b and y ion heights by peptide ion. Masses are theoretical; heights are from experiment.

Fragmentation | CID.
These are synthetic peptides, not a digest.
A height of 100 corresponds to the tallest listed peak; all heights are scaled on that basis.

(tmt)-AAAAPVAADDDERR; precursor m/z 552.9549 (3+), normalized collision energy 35
peak_mz=345.662, relInt=100, assignment=y5^2
peak_mz=514.319, relInt=81, assignment=b4
peak_mz=230.635, relInt=68, assignment=y3^2
peak_mz=741.873, relInt=46, assignment=b13^2
peak_mz=288.148, relInt=37, assignment=y4^2
peak_mz=967.541, relInt=34, assignment=b9
peak_mz=443.282, relInt=22, assignment=b3
peak_mz=710.440, relInt=21, assignment=b6
peak_mz=678.829, relInt=19, assignment=y13^2
peak_mz=166.114, relInt=16, assignment=y2^2
peak_mz=474.212, relInt=15, assignment=y8^2
peak_mz=1082.568, relInt=14, assignment=b10
peak_mz=1197.595, relInt=14, assignment=b11
peak_mz=1326.637, relInt=13, assignment=b12
peak_mz=175.119, relInt=12, assignment=y1
peak_mz=572.273, relInt=11, assignment=y10^2
peak_mz=331.220, relInt=9, assignment=y2
peak_mz=403.175, relInt=9, assignment=y6^2
peak_mz=781.477, relInt=9, assignment=b7
peak_mz=438.694, relInt=8, assignment=y7^2
peak_mz=643.310, relInt=7, assignment=y12^2
peak_mz=690.317, relInt=5, assignment=y5
peak_mz=852.514, relInt=5, assignment=b8
peak_mz=301.207, relInt=4, assignment=b1
peak_mz=372.244, relInt=4, assignment=b2
peak_mz=460.263, relInt=4, assignment=y3
peak_mz=607.792, relInt=4, assignment=y11^2
peak_mz=523.747, relInt=3, assignment=y9^2
peak_mz=575.290, relInt=3, assignment=y4
peak_mz=805.344, relInt=3, assignment=y6
peak_mz=876.381, relInt=3, assignment=y7
peak_mz=611.371, relInt=2, assignment=b5
peak_mz=947.418, relInt=2, assignment=y8
peak_mz=1143.539, relInt=1, assignment=y10

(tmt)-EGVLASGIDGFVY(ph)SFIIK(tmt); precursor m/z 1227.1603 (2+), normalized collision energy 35
peak_mz=1178.642, relInt=100, assignment=y7
peak_mz=1071.588, relInt=65, assignment=b9
peak_mz=1382.732, relInt=49, assignment=y9
peak_mz=376.276, relInt=12, assignment=y1
peak_mz=956.561, relInt=12, assignment=b8
peak_mz=489.360, relInt=10, assignment=y2
peak_mz=628.387, relInt=10, assignment=b4
peak_mz=699.424, relInt=10, assignment=b5
peak_mz=515.303, relInt=9, assignment=b3
peak_mz=1079.574, relInt=9, assignment=y6
peak_mz=1754.897, relInt=9, assignment=y13
peak_mz=1497.759, relInt=8, assignment=y10
peak_mz=843.477, relInt=7, assignment=b7
peak_mz=1374.747, relInt=6, assignment=b12
peak_mz=1667.865, relInt=6, assignment=y12
peak_mz=602.444, relInt=5, assignment=y3
peak_mz=786.456, relInt=5, assignment=b6
peak_mz=836.544, relInt=5, assignment=y5
peak_mz=1128.610, relInt=5, assignment=b10
peak_mz=1825.934, relInt=5, assignment=y14
peak_mz=749.512, relInt=4, assignment=y4
peak_mz=1275.678, relInt=4, assignment=b11
peak_mz=1325.711, relInt=3, assignment=y8
peak_mz=1610.843, relInt=3, assignment=y11
peak_mz=1939.018, relInt=3, assignment=y15
peak_mz=1964.961, relInt=3, assignment=b16
peak_mz=416.234, relInt=2, assignment=b2
peak_mz=834.436, relInt=2, assignment=y12^2
peak_mz=877.952, relInt=2, assignment=y13^2
peak_mz=913.471, relInt=2, assignment=y14^2
peak_mz=1019.547, relInt=2, assignment=y16^2
peak_mz=1617.776, relInt=2, assignment=b13
peak_mz=970.013, relInt=1, assignment=y15^2

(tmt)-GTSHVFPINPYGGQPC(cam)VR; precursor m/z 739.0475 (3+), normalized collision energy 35
peak_mz=858.467, relInt=100, assignment=b6
peak_mz=1033.488, relInt=81, assignment=y9
peak_mz=679.338, relInt=76, assignment=y12^2
peak_mz=711.399, relInt=76, assignment=b5
peak_mz=591.827, relInt=71, assignment=b9^2
peak_mz=429.737, relInt=43, assignment=b6^2
peak_mz=773.372, relInt=33, assignment=y7
peak_mz=356.203, relInt=29, assignment=b5^2
peak_mz=1147.531, relInt=29, assignment=y10
peak_mz=534.806, relInt=24, assignment=b8^2
peak_mz=612.330, relInt=24, assignment=b4
peak_mz=306.669, relInt=19, assignment=b4^2
peak_mz=517.248, relInt=19, assignment=y9^2
peak_mz=531.271, relInt=19, assignment=y4
peak_mz=752.872, relInt=19, assignment=y13^2
peak_mz=842.936, relInt=19, assignment=b14^2
peak_mz=1357.668, relInt=19, assignment=y12
peak_mz=721.885, relInt=14, assignment=b11^2
peak_mz=936.436, relInt=14, assignment=y8
peak_mz=475.271, relInt=10, assignment=b3
peak_mz=478.264, relInt=10, assignment=b7^2
peak_mz=574.269, relInt=10, assignment=y10^2
peak_mz=630.811, relInt=10, assignment=y11^2
peak_mz=1021.012, relInt=10, assignment=b17^2
peak_mz=1068.604, relInt=10, assignment=b8
peak_mz=1182.647, relInt=10, assignment=b9
peak_mz=640.353, relInt=5, assignment=b10^2
peak_mz=659.329, relInt=5, assignment=y5
peak_mz=750.396, relInt=5, assignment=b12^2

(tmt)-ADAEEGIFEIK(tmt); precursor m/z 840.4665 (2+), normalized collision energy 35
peak_mz=416.234, relInt=100, assignment=b2
peak_mz=1264.699, relInt=95, assignment=y9
peak_mz=765.471, relInt=48, assignment=y4
peak_mz=745.357, relInt=47, assignment=b5
peak_mz=376.276, relInt=45, assignment=y1
peak_mz=935.576, relInt=45, assignment=y6
peak_mz=1191.573, relInt=45, assignment=b9
peak_mz=489.360, relInt=43, assignment=y2
peak_mz=915.462, relInt=36, assignment=b7
peak_mz=616.314, relInt=33, assignment=b4
peak_mz=1304.657, relInt=30, assignment=b10
peak_mz=1064.619, relInt=28, assignment=y7
peak_mz=618.402, relInt=25, assignment=y3
peak_mz=802.378, relInt=24, assignment=b6
peak_mz=1062.531, relInt=22, assignment=b8
peak_mz=1379.726, relInt=16, assignment=y10
peak_mz=1193.661, relInt=14, assignment=y8
peak_mz=301.207, relInt=12, assignment=b1
peak_mz=487.271, relInt=10, assignment=b3
peak_mz=878.555, relInt=9, assignment=y5
peak_mz=632.853, relInt=2, assignment=y9^2
peak_mz=690.366, relInt=2, assignment=y10^2

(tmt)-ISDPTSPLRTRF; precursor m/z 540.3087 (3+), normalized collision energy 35
peak_mz=545.313, relInt=100, assignment=b3
peak_mz=430.286, relInt=20, assignment=b2
peak_mz=343.254, relInt=12, assignment=b1
peak_mz=438.756, relInt=8, assignment=y7^2
peak_mz=395.240, relInt=6, assignment=y6^2
peak_mz=423.235, relInt=4, assignment=y3
peak_mz=489.280, relInt=4, assignment=y8^2

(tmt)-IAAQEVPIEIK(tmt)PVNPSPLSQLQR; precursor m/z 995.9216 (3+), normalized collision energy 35
peak_mz=1335.738, relInt=100, assignment=y12
peak_mz=841.498, relInt=78, assignment=b6
peak_mz=1073.138, relInt=57, assignment=b16^2
peak_mz=1025.574, relInt=45, assignment=y9
peak_mz=1139.617, relInt=24, assignment=y10
peak_mz=1322.255, relInt=22, assignment=y22^2
peak_mz=981.095, relInt=21, assignment=b14^2
peak_mz=903.544, relInt=20, assignment=y14^2
peak_mz=1122.667, relInt=20, assignment=y18^2
peak_mz=968.065, relInt=18, assignment=y15^2
peak_mz=924.074, relInt=17, assignment=b13^2
peak_mz=1180.677, relInt=16, assignment=b9
peak_mz=1286.737, relInt=14, assignment=y21^2
peak_mz=414.291, relInt=11, assignment=b2
peak_mz=485.328, relInt=11, assignment=b3
peak_mz=1406.323, relInt=11, assignment=b22^2
peak_mz=343.254, relInt=9, assignment=b1
peak_mz=1293.762, relInt=9, assignment=b10
peak_mz=744.436, relInt=8, assignment=y6
peak_mz=1051.635, relInt=8, assignment=b8
peak_mz=1187.189, relInt=8, assignment=y19^2
peak_mz=1692.996, relInt=8, assignment=y13
peak_mz=874.540, relInt=7, assignment=b12^2
peak_mz=631.352, relInt=5, assignment=y5
peak_mz=938.551, relInt=5, assignment=b7
peak_mz=1238.685, relInt=5, assignment=y11
peak_mz=1651.019, relInt=5, assignment=b11
peak_mz=742.430, relInt=4, assignment=b5
peak_mz=1121.664, relInt=4, assignment=b17^2
peak_mz=1178.206, relInt=4, assignment=b18^2
peak_mz=668.373, relInt=3, assignment=y12^2
peak_mz=847.002, relInt=3, assignment=y13^2
peak_mz=1024.607, relInt=3, assignment=y16^2
peak_mz=1029.622, relInt=3, assignment=b15^2
peak_mz=1342.294, relInt=3, assignment=b21^2
peak_mz=1806.080, relInt=3, assignment=y14
peak_mz=416.262, relInt=1, assignment=y3
peak_mz=544.320, relInt=1, assignment=y4
peak_mz=1285.752, relInt=1, assignment=b20^2
peak_mz=1935.122, relInt=1, assignment=y15

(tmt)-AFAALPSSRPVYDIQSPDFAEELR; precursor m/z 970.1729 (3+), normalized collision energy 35
peak_mz=1304.648, relInt=100, assignment=y11
peak_mz=802.935, relInt=88, assignment=b13^2
peak_mz=764.394, relInt=69, assignment=y6
peak_mz=1073.062, relInt=64, assignment=b18^2
peak_mz=1103.542, relInt=41, assignment=y19^2
peak_mz=703.434, relInt=38, assignment=b5
peak_mz=590.350, relInt=37, assignment=b4
peak_mz=923.507, relInt=31, assignment=b15^2
peak_mz=1311.158, relInt=25, assignment=b22^2
peak_mz=1231.122, relInt=24, assignment=y22^2
peak_mz=519.313, relInt=17, assignment=b3
peak_mz=1195.603, relInt=15, assignment=y21^2
peak_mz=448.276, relInt=14, assignment=b2
peak_mz=1063.505, relInt=14, assignment=y9
peak_mz=565.830, relInt=13, assignment=b9^2
peak_mz=1160.084, relInt=13, assignment=y20^2
peak_mz=1246.637, relInt=12, assignment=b21^2
peak_mz=859.477, relInt=10, assignment=b14^2
peak_mz=1367.700, relInt=8, assignment=b23^2
peak_mz=976.473, relInt=7, assignment=y8
peak_mz=1146.597, relInt=7, assignment=b19^2
peak_mz=1419.675, relInt=7, assignment=y12
peak_mz=288.203, relInt=6, assignment=y2
peak_mz=1778.859, relInt=6, assignment=y15
peak_mz=1191.564, relInt=5, assignment=y10
peak_mz=879.421, relInt=4, assignment=y7
peak_mz=889.933, relInt=4, assignment=y15^2
peak_mz=1015.549, relInt=4, assignment=b17^2
peak_mz=1182.115, relInt=4, assignment=b20^2
peak_mz=301.207, relInt=3, assignment=b1
peak_mz=417.246, relInt=3, assignment=y3
peak_mz=663.890, relInt=3, assignment=b11^2
peak_mz=887.519, relInt=3, assignment=b7
peak_mz=1130.652, relInt=3, assignment=b9
peak_mz=1846.006, relInt=3, assignment=b15
peak_mz=546.288, relInt=2, assignment=y4
peak_mz=617.325, relInt=2, assignment=y5
peak_mz=974.551, relInt=2, assignment=b8
peak_mz=1055.016, relInt=2, assignment=y18^2
peak_mz=1489.836, relInt=2, assignment=b12
peak_mz=1582.738, relInt=2, assignment=y13
peak_mz=1604.863, relInt=2, assignment=b13
peak_mz=614.356, relInt=1, assignment=b10^2
peak_mz=745.422, relInt=1, assignment=b12^2
peak_mz=1326.773, relInt=1, assignment=b11
peak_mz=1717.948, relInt=1, assignment=b14
peak_mz=1933.038, relInt=1, assignment=b16

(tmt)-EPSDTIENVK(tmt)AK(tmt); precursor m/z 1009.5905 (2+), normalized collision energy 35
peak_mz=830.488, relInt=100, assignment=y11^2
peak_mz=1360.856, relInt=76, assignment=y8
peak_mz=658.325, relInt=65, assignment=b4
peak_mz=680.932, relInt=43, assignment=y8^2
peak_mz=1659.968, relInt=40, assignment=y11
peak_mz=821.956, relInt=28, assignment=b11^2
peak_mz=359.213, relInt=24, assignment=b1
peak_mz=804.571, relInt=23, assignment=y3
peak_mz=786.438, relInt=19, assignment=b10^2
peak_mz=1146.725, relInt=19, assignment=y6
peak_mz=1214.610, relInt=18, assignment=b9
peak_mz=1017.682, relInt=16, assignment=y5
peak_mz=1115.542, relInt=13, assignment=b8
peak_mz=376.276, relInt=12, assignment=y1
peak_mz=872.456, relInt=12, assignment=b6
peak_mz=903.639, relInt=10, assignment=y4
peak_mz=456.266, relInt=6, assignment=b2
peak_mz=759.372, relInt=6, assignment=b5
peak_mz=1571.868, relInt=6, assignment=b10
peak_mz=1642.905, relInt=6, assignment=b11
peak_mz=1259.809, relInt=4, assignment=y7
peak_mz=1562.915, relInt=4, assignment=y10
peak_mz=573.866, relInt=3, assignment=y6^2
peak_mz=1475.883, relInt=3, assignment=y9
peak_mz=447.313, relInt=2, assignment=y2

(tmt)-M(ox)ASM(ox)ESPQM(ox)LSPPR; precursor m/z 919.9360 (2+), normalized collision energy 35
peak_mz=1028.519, relInt=100, assignment=y9
peak_mz=369.224, relInt=70, assignment=y3
peak_mz=811.353, relInt=70, assignment=b5
peak_mz=898.385, relInt=60, assignment=b6
peak_mz=941.487, relInt=60, assignment=y8
peak_mz=1470.648, relInt=60, assignment=b11
peak_mz=456.257, relInt=50, assignment=y4
peak_mz=377.206, relInt=20, assignment=b1
peak_mz=448.243, relInt=20, assignment=b2
peak_mz=569.341, relInt=20, assignment=y5
peak_mz=1157.562, relInt=20, assignment=y10
peak_mz=1383.616, relInt=20, assignment=b10
peak_mz=1391.629, relInt=20, assignment=y12
peak_mz=1462.667, relInt=20, assignment=y13
peak_mz=471.247, relInt=10, assignment=y8^2
peak_mz=535.275, relInt=10, assignment=b3
peak_mz=716.376, relInt=10, assignment=y6

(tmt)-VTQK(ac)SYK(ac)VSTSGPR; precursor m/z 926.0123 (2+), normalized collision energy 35
peak_mz=1123.574, relInt=100, assignment=y10
peak_mz=329.193, relInt=97, assignment=y3
peak_mz=604.305, relInt=96, assignment=y6
peak_mz=728.450, relInt=85, assignment=b4
peak_mz=873.479, relInt=68, assignment=y8
peak_mz=703.373, relInt=58, assignment=y7
peak_mz=1247.720, relInt=56, assignment=b8
peak_mz=1522.831, relInt=55, assignment=b11
peak_mz=1148.651, relInt=53, assignment=b7
peak_mz=815.482, relInt=52, assignment=b5
peak_mz=558.345, relInt=49, assignment=b3
peak_mz=1036.542, relInt=42, assignment=y9
peak_mz=430.286, relInt=41, assignment=b2
peak_mz=1293.680, relInt=37, assignment=y11
peak_mz=978.546, relInt=33, assignment=b6
peak_mz=517.273, relInt=19, assignment=y5
peak_mz=416.225, relInt=17, assignment=y4
peak_mz=1421.738, relInt=17, assignment=y12
peak_mz=1676.906, relInt=12, assignment=b13
peak_mz=518.775, relInt=8, assignment=y9^2
peak_mz=1334.752, relInt=8, assignment=b9
peak_mz=761.919, relInt=6, assignment=b11^2
peak_mz=574.829, relInt=5, assignment=b7^2
peak_mz=667.880, relInt=4, assignment=b9^2
peak_mz=711.373, relInt=4, assignment=y12^2
peak_mz=272.172, relInt=3, assignment=y2
peak_mz=624.363, relInt=3, assignment=b8^2
peak_mz=761.897, relInt=3, assignment=y13^2
peak_mz=1435.799, relInt=3, assignment=b10
peak_mz=562.291, relInt=2, assignment=y10^2
peak_mz=647.344, relInt=2, assignment=y11^2
peak_mz=838.956, relInt=2, assignment=b13^2
peak_mz=1579.853, relInt=2, assignment=b12
peak_mz=352.190, relInt=1, assignment=y7^2

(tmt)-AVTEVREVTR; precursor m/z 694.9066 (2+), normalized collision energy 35
peak_mz=630.366, relInt=100, assignment=b4
peak_mz=759.447, relInt=43, assignment=y6
peak_mz=301.207, relInt=35, assignment=b1
peak_mz=607.851, relInt=35, assignment=b9^2
peak_mz=375.235, relInt=30, assignment=y3
peak_mz=400.276, relInt=28, assignment=b2
peak_mz=1014.578, relInt=28, assignment=b7
peak_mz=1214.694, relInt=28, assignment=b9
peak_mz=504.278, relInt=22, assignment=y4
peak_mz=501.323, relInt=20, assignment=b3
peak_mz=507.793, relInt=20, assignment=b7^2
peak_mz=557.327, relInt=20, assignment=b8^2
peak_mz=729.434, relInt=20, assignment=b5
peak_mz=885.536, relInt=17, assignment=b6
peak_mz=989.537, relInt=11, assignment=y8
peak_mz=443.271, relInt=9, assignment=b6^2
peak_mz=660.379, relInt=9, assignment=y5
peak_mz=544.807, relInt=7, assignment=y9^2
peak_mz=1088.606, relInt=7, assignment=y9
peak_mz=276.167, relInt=4, assignment=y2
peak_mz=495.272, relInt=4, assignment=y8^2
peak_mz=888.490, relInt=4, assignment=y7
peak_mz=1113.646, relInt=4, assignment=b8
peak_mz=380.227, relInt=2, assignment=y6^2